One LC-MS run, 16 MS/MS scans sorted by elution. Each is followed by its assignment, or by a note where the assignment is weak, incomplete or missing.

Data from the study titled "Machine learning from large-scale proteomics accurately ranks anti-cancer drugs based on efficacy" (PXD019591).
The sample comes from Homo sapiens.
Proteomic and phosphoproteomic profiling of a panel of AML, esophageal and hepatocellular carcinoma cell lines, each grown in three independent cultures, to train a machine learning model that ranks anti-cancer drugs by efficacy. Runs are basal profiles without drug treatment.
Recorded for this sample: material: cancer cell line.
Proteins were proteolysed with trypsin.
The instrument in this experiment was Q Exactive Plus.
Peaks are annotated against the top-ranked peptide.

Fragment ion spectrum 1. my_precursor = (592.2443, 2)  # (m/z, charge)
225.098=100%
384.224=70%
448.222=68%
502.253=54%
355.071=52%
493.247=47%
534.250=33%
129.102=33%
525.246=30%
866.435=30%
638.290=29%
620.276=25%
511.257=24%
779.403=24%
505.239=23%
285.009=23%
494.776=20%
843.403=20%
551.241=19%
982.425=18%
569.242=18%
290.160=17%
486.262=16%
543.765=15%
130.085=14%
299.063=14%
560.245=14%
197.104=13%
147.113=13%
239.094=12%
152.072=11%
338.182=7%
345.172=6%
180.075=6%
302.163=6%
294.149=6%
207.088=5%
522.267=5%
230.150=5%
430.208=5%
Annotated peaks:
y1-H2O: 129.10
y1-NH3: 130.09
y1: 147.11
a2: 197.10
b2-H2O: 207.09
b2: 225.10
y2-CH4SO: 230.15
y2: 294.15
b3: 338.18
y4-CH4SO: 384.22
y4: 448.22
precursor-CH4SO++: 560.25
b7-H3PO4: 638.29
y10-CH4SO: 982.43
Sequence: HSLSGSS(+79.97)PGM(+15.99)K
Reliability: 55%
Competing matches: HSLS(+79.97)GSSPGM(+15.99)K [30%]; HSLSGS(+79.97)SPGM(+15.99)K [10%]
From protein: Serine/arginine repetitive matrix protein 2 (SRRM2, Q9UQ35)
Precursor neutral mass: 1182.474 Da

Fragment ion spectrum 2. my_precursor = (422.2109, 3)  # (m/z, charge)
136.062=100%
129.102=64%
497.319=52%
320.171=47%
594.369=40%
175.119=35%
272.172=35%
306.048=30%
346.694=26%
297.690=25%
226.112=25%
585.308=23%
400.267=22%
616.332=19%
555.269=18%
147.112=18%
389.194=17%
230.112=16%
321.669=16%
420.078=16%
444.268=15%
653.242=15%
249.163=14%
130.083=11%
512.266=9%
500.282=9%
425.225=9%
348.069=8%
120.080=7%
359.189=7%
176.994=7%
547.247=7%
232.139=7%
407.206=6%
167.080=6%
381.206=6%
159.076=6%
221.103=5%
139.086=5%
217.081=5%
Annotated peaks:
y1: 175.12
y4++: 249.16
y5++: 297.69
b2: 320.17
b3-H2O: 389.19
y3: 400.27
b3: 407.21
y4: 497.32
y5: 594.37
b5-H2O: 653.24
Sequence: RYSPS(+79.97)PPPKR
Reliability: 55%
Competing matches: RYS(+79.97)PSPPPKR [45%]
From protein: Serine/arginine repetitive matrix protein 1 (SRRM1, Q8IYB3)
Precursor neutral mass: 1263.611 Da

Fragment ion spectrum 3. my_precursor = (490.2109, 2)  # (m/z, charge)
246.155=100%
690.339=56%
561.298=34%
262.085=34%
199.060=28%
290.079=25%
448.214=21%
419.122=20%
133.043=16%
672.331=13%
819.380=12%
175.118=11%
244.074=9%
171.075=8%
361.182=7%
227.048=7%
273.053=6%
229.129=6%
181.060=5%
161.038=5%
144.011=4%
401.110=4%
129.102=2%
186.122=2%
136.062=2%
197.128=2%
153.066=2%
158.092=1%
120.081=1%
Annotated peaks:
a1: 133.04
y1-NH3: 158.09
y1: 175.12
a2: 262.09
b2: 290.08
b3-H2O: 401.11
b3: 419.12
y5: 561.30
y6-H2O: 672.33
y6: 690.34
y7: 819.38
Sequence: C(+57.02)EESGLER
Reliability: 98%
Formula: C37H62N12O17S
From protein: G patch domain-containing protein 8 (GPATCH8, Q9UKJ3)
Precursor neutral mass: 978.407 Da

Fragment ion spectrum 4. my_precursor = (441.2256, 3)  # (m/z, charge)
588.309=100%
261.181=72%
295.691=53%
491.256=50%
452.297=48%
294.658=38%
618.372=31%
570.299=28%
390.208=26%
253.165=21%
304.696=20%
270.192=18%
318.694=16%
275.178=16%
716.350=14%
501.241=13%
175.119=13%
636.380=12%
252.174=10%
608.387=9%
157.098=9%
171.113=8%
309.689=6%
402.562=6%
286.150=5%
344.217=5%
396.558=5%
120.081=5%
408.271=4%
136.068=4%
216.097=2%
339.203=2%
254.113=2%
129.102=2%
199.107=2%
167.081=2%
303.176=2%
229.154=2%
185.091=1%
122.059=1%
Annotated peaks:
int PS-CO: 157.10
int PS-H2O: 167.08
int PT-CO: 171.11
y1: 175.12
int PS: 185.09
int PT: 199.11
int SQ: 216.10
b2-NH3: 253.17
b2: 270.19
b5-H3PO4++: 275.18
y2-NH3: 286.15
y5++: 294.66
y2: 303.18
b6-H3PO4++: 318.69
y3: 390.21
b4-H3PO4: 452.30
y4: 491.26
b9-H2O++: 501.24
y5-H2O: 570.30
y5: 588.31
b6-H3PO4: 636.38
b6-H2O: 716.35
Sequence: LRLS(+79.97)PSPTSQR
Reliability: 99%
Formula: C52H93N18O20P
From protein: Prelamin-A/C (LMNA, P02545)
Precursor neutral mass: 1320.655 Da

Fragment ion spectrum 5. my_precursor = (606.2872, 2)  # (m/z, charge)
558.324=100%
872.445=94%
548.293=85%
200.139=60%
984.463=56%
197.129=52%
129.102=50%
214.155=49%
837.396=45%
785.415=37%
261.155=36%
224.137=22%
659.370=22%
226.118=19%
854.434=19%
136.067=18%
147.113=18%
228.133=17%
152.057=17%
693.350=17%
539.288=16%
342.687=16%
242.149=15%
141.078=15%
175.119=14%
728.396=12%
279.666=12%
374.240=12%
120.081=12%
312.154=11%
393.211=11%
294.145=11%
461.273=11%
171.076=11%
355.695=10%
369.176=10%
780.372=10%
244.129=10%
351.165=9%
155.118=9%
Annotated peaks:
y1-H2O: 129.10
y1: 147.11
int LN-CO: 200.14
a2: 214.16
b2-H2O: 224.14
int LN: 228.13
b2: 242.15
y2-NH3: 244.13
y2: 261.16
y5++: 279.67
b3-NH3: 312.15
b4-NH3: 369.18
y3: 374.24
y8-H3PO4++: 393.21
y4: 461.27
y5: 558.32
y6: 659.37
y7-H3PO4: 728.40
y8-H3PO4: 785.42
y9-H3PO4: 872.45
Sequence: QLSGS(+79.97)TPSLNK
Reliability: 98%
Formula: C47H83N14O21P
From protein: Protein furry homolog (FRY, Q5TBA9)
Precursor neutral mass: 1210.560 Da

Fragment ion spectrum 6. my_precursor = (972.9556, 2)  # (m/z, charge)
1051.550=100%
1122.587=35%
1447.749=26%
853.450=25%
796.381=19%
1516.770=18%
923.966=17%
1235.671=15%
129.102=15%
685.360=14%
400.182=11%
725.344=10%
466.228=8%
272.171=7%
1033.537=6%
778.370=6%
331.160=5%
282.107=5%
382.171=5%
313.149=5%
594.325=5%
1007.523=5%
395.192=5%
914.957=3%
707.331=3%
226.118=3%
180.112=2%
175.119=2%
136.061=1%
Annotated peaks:
y1: 175.12
int PQ: 226.12
y2: 272.17
b3-H2O: 313.15
b3: 331.16
b4-H3PO4: 400.18
y6: 685.36
b7-H3PO4: 725.34
b8-H3PO4: 796.38
y8: 853.45
precursor-H3PO4++: 923.97
y10-H2O: 1033.54
y10: 1051.55
y11: 1122.59
y12: 1235.67
y14: 1447.75
y15-H3PO4: 1516.77
Sequence: SDKS(+79.97)PDLAPTPAPQSTPR
Reliability: 99%
Formula: C79H130N23O32P
From protein: Eukaryotic translation initiation factor 2A (EIF2A, Q9BY44)
Precursor neutral mass: 1943.897 Da

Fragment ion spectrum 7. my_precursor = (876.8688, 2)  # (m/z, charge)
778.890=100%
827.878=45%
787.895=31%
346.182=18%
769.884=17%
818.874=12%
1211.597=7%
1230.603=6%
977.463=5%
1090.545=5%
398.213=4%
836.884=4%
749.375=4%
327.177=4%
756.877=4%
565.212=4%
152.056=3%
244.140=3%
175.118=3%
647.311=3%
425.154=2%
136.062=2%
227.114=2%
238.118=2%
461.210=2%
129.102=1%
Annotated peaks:
y1: 175.12
b2-NH3: 227.11
b2: 244.14
b3-H3PO4: 327.18
y3: 346.18
b4-H3PO4: 398.21
b3: 425.15
y4: 461.21
b5-H3PO4: 565.21
y6: 647.31
precursor-H3PO4++: 827.88
y10: 977.46
y11: 1090.55
y13-H3PO4: 1230.60
Sequence: SRT(+79.97)AS(+79.97)LTSAASVDGNR
Reliability: 95%
Formula: C62H111N23O32P2
From protein: Protein NDRG2 (NDRG2, Q9UN36)
Precursor neutral mass: 1751.723 Da

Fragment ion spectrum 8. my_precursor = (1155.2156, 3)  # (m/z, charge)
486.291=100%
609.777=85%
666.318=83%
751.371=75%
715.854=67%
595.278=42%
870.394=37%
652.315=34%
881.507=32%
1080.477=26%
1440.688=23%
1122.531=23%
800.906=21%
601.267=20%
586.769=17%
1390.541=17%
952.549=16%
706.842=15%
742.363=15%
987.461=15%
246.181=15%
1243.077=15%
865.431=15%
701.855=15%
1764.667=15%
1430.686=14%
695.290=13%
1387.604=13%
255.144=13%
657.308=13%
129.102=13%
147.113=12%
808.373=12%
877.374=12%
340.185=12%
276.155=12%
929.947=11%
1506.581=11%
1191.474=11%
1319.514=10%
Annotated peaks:
y1-H2O: 129.10
y1: 147.11
y2: 276.16
int PLE: 340.19
y4: 486.29
b18++: 877.37
y8: 881.51
y9: 952.55
b26-H3PO4++: 1243.08
b30-H3PO4++: 1440.69
Sequence: GPGAPGLAHLQESQAGS(+79.97)DTDVEEGKAPQAVPLEK
Reliability: 25%
Competing matches: GPGAPGLAHLQES(+79.97)QAGSDTDVEEGKAPQAVPLEK [25%]; GPGAPGLAHLQESQAGSDT(+79.97)DVEEGKAPQAVPLEK [10%]; something else [40%]
Precursor neutral mass: 3462.625 Da

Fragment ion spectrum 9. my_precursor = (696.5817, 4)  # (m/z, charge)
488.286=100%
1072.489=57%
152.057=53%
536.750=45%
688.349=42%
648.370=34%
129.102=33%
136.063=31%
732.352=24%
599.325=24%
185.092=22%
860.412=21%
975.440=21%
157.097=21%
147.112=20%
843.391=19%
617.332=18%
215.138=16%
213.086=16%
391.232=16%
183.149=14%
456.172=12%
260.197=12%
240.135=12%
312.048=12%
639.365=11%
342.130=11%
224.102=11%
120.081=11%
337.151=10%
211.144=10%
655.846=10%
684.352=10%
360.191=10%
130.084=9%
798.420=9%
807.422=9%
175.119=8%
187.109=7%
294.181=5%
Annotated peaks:
imm. F: 120.08
y1-H2O: 129.10
y1-NH3: 130.08
y1: 147.11
a2: 157.10
int PL-CO: 183.15
b2: 185.09
int PL: 211.14
int PD: 213.09
int LT: 215.14
y2: 294.18
int DEP: 342.13
y3: 391.23
int PDQD: 456.17
y4: 488.29
y9++: 536.75
y5: 617.33
y6: 732.35
b15-H3PO4++: 807.42
y7-NH3: 843.39
y7: 860.41
y8: 975.44
y9: 1072.49
Sequence: SPTS(+79.97)PSHLTHFKPLTPDQDEPPFK
Reliability: 55%
Competing matches: SPTSPS(+79.97)HLTHFKPLTPDQDEPPFK [10%]; SPT(+79.97)SPSHLTHFKPLTPDQDEPPFK [5%]; SPTSPSHLT(+79.97)HFKPLTPDQDEPPFK [5%]; something else [25%]
Precursor neutral mass: 2782.298 Da

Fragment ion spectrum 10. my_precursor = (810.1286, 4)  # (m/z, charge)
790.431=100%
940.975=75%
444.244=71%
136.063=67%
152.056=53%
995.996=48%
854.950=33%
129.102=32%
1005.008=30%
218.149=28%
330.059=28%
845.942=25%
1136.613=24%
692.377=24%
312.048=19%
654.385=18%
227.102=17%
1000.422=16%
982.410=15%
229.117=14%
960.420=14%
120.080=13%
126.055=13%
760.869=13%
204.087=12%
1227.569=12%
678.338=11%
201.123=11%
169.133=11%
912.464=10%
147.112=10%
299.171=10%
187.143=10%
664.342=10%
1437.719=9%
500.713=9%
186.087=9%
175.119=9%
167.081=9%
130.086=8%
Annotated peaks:
imm. F: 120.08
y1-H2O: 129.10
y1-NH3: 130.09
y1: 147.11
int QG: 186.09
y2-NH3: 201.12
y2: 218.15
int EP: 227.10
int DL: 229.12
int IQG: 299.17
y4: 444.24
y6: 654.39
y12++: 692.38
y14++: 790.43
y15-H2O++: 845.94
y15++: 854.95
y16++: 912.46
y17++: 940.98
y18-H2O++: 996.00
y18++: 1005.01
Sequence: S(+79.97)FSM(+15.99)HDLTTIQGDEPVGQRPYQPLPEAK
Reliability: 40%
Competing matches: SFS(+79.97)M(+15.99)HDLTTIQGDEPVGQRPYQPLPEAK [25%]; SFSM(+15.99)HDLT(+79.97)TIQGDEPVGQRPYQPLPEAK [15%]; SFSM(+15.99)HDLTT(+79.97)IQGDEPVGQRPYQPLPEAK [5%]
From protein: Receptor expression-enhancing protein 3 (REEP3, Q6NUK4)
Precursor neutral mass: 3236.485 Da

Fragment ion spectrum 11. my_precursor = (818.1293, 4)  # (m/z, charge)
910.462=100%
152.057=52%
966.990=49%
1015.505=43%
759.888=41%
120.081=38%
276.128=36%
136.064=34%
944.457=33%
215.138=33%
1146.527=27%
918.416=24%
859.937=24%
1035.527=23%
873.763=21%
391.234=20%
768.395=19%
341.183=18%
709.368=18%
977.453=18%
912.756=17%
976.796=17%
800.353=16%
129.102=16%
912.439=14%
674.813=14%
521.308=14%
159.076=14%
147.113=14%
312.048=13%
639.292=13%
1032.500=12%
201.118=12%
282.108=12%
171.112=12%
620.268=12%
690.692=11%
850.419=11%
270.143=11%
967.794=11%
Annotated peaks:
imm. F: 120.08
y1-H2O: 129.10
y1: 147.11
b2: 159.08
int IT: 215.14
b4-H3PO4: 341.18
y3: 391.23
b12-H3PO4++: 620.27
y19+++: 690.69
y13++: 709.37
y14++: 759.89
y16++: 859.94
y24+++: 873.76
y17++: 910.46
y26+++: 944.46
y18++: 966.99
y19++: 1035.53
Sequence: ASLS(+79.97)PDASDFEHITAETPSRPLSSTSNPFK
Reliability: 80%
Competing matches: ASLSPDAS(+79.97)DFEHITAETPSRPLSSTSNPFK [5%]
From protein: Cytospin-B (SPECC1, Q5M775)
Precursor neutral mass: 3268.488 Da

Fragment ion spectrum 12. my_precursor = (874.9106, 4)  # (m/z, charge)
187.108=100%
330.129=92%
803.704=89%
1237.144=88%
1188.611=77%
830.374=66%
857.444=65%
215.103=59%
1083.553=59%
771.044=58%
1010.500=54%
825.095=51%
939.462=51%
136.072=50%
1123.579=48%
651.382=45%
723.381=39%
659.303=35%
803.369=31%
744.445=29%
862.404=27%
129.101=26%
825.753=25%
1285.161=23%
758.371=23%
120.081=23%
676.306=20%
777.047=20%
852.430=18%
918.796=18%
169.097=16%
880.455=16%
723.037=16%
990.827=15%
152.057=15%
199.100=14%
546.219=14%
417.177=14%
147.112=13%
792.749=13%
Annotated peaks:
imm. F: 120.08
a2: 187.11
b2: 215.10
b3: 330.13
y6: 723.38
y21+++: 792.75
y22+++: 825.10
y7: 852.43
y23+++: 857.44
y8: 939.46
y9: 1010.50
y19++: 1083.55
y10: 1123.58
y21++: 1188.61
y22++: 1237.14
Sequence: DVDVSEDS(+79.97)PPPLPERTPESFVLASEHNTPVR
Reliability: 70%
Competing matches: DVDVS(+79.97)EDSPPPLPERTPESFVLASEHNTPVR [20%]
From protein: Tyrosine-protein phosphatase non-receptor type 12 (PTPN12, Q05209)
Precursor neutral mass: 3495.613 Da

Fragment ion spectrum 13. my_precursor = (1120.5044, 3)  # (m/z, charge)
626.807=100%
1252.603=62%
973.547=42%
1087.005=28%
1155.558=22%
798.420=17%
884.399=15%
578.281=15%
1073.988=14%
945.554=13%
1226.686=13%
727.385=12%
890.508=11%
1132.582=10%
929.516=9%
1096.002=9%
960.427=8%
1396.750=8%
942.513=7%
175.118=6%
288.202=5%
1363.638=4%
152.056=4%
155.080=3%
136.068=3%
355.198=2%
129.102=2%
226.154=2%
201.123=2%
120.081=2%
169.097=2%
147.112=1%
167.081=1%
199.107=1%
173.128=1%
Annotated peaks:
int PG: 155.08
int VT-CO: 173.13
y1: 175.12
int PT: 199.11
int VT: 201.12
y2: 288.20
int PGVT: 355.20
y10++: 578.28
y11++: 626.81
y6: 727.39
y7: 798.42
y16++: 884.40
b9-H3PO4: 973.55
y21-H3PO4++: 1096.00
y10: 1155.56
b12-H3PO4: 1226.69
y11: 1252.60
y12-H2O: 1363.64
Sequence: T(+79.97)PPRDLPTIPGVTS(+79.97)PSSDEPPMEASQSHLR
Reliability: 55%
Competing matches: TPPRDLPT(+79.97)IPGVTS(+79.97)PSSDEPPMEASQSHLR [30%]; something else [15%]
Precursor neutral mass: 3358.491 Da

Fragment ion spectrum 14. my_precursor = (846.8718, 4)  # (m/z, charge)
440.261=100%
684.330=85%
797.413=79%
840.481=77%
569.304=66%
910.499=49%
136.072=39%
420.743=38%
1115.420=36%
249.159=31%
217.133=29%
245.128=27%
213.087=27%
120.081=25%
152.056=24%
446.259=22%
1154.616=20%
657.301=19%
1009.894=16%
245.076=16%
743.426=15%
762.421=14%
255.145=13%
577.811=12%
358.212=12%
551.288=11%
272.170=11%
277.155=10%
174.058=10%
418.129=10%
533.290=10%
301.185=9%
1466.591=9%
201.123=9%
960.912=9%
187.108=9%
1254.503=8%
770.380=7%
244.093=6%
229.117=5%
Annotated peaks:
imm. F: 120.08
int LD-CO: 201.12
int DP: 213.09
int PF-CO: 217.13
int LD: 229.12
int GDA: 244.09
int DE: 245.08
int PF: 245.13
a2: 249.16
y2-NH3: 255.15
y2: 272.17
b2: 277.16
int PFL: 358.21
y4: 440.26
y5-H2O: 551.29
y5: 569.30
y10++: 577.81
y6: 684.33
y7: 797.41
y8: 910.50
b18-H3PO4++: 960.91
b18++: 1009.89
y10: 1154.62
Sequence: YLGDAFGS(+79.97)PQTDHGFETDPDPFLLDEPAPR
Reliability: 70%
Competing matches: YLGDAFGSPQTDHGFET(+79.97)DPDPFLLDEPAPR [10%]; YLGDAFGSPQT(+79.97)DHGFETDPDPFLLDEPAPR [10%]
From protein: Zinc finger protein 395 (ZNF395, Q9H8N7)
Precursor neutral mass: 3383.458 Da

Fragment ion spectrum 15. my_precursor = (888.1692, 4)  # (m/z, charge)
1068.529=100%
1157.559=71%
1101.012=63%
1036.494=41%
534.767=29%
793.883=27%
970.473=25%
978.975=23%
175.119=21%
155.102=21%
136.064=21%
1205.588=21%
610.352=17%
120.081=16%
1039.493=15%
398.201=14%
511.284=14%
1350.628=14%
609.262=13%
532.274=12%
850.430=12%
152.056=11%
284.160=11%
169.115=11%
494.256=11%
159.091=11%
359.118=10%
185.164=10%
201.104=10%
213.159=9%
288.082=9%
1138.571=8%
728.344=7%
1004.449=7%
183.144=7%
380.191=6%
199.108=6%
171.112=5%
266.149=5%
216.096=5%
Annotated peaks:
int VA: 171.11
y1: 175.12
int LV-CO: 185.16
int LV: 213.16
int TN: 216.10
b3-H3PO4: 284.16
int GDD: 288.08
int AGDD: 359.12
b4-H3PO4: 398.20
b5-H3PO4: 511.28
y4: 532.27
y9++: 534.77
b5: 609.26
b6-H3PO4: 610.35
y13++: 793.88
y14++: 850.43
y16-NH3++: 970.47
y16++: 978.98
b10-H2O: 1004.45
y17++: 1036.49
b11-H3PO4: 1039.49
y9: 1068.53
y18++: 1101.01
b12-H3PO4: 1138.57
y19++: 1157.56
y10: 1205.59
y23++: 1350.63
Sequence: S(+79.97)LTNLVAAGDDVLEDQEILMHHPPQVDELDR
Reliability: 55%
Competing matches: SLT(+79.97)NLVAAGDDVLEDQEILMHHPPQVDELDR [40%]
From protein: BTB/POZ domain-containing protein KCTD20 (KCTD20, Q7Z5Y7)
Precursor neutral mass: 3548.648 Da

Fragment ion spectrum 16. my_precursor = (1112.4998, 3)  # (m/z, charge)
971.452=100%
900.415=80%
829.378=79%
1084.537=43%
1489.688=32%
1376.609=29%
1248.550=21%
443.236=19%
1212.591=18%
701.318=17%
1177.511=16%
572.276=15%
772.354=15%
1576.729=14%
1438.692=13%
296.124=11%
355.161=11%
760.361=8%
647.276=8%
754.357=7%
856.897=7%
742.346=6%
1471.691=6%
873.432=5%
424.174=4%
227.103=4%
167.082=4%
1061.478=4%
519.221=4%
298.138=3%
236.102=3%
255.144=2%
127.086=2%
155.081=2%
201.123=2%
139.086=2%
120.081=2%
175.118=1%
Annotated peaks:
imm. F: 120.08
int GP-CO: 127.09
int GP: 155.08
y1: 175.12
int SL: 201.12
int PE: 227.10
y2-NH3: 255.14
b3-H2O: 298.14
b4-H2O: 355.16
y5: 443.24
y6: 572.28
y7: 701.32
y8: 772.35
y9: 829.38
b16-H2O++: 856.90
y10: 900.42
y11: 971.45
y12: 1084.54
b10: 1177.51
y13: 1212.59
b11: 1248.55
b12: 1376.61
y15: 1438.69
b13-H2O: 1471.69
b13: 1489.69
Sequence: DSLGDFIEHYAQLGPSS(+79.97)PEQLAAGAEEGGGPR
Reliability: 80%
Competing matches: DSLGDFIEHYAQLGPS(+79.97)SPEQLAAGAEEGGGPR [10%]
From protein: Transcriptional regulator protein Pur-beta (PURB, Q96QR8)
Precursor neutral mass: 3334.478 Da